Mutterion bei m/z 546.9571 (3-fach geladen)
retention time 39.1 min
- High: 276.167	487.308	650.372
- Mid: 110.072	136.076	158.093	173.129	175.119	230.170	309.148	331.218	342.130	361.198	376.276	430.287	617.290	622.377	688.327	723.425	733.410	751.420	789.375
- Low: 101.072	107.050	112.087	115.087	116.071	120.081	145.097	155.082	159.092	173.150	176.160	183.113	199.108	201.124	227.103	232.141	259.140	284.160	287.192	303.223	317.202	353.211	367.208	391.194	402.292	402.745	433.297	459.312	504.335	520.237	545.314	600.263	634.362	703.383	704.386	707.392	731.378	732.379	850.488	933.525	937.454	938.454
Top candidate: (tmt)-TVGYTVTAPEDTR (prob. 0.99)
Chemical formula: C68[13C]4H116N17[15N]O25; Precursor error: +1.9 ppm; Matched intensity: 79%; Backbone bonds with an ion: 12 of 12; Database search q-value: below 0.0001; From protein: Phosphomannomutase 2 (Pmm2, Q9Z2M7)
Annotated peaks:
y2 276.167
b3 487.308
b4 650.372
b5 751.420
cleaved tag 230.170
y5 617.290
imm. Y 136.076
b5-H2O 733.410
y1 175.119
a4 622.377
y7 789.375
b1 331.218
b2 430.287
y6 688.327
y5²⁺ 309.148
int(PED) 342.130
a5 723.425
int(TV-CO) 173.129
y1-NH3 158.093
y4 520.237
y3 391.194
int(PE-CO) 199.108
y5-NH3 600.263
int(PE) 227.103
int(TV-H2O) 183.113
y2-NH3 259.140
a2 402.292
a1 303.223
imm. R-NH3 112.087
b7-H2O 933.525
b6 850.488
a3 459.312
int(TV) 201.124

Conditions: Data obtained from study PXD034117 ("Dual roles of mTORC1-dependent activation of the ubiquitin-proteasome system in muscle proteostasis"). Sample source (organism): Mus musculus. Sample details: material: skeletal muscle. Cleaved with trypsin. Source instrument: Q Exactive HF.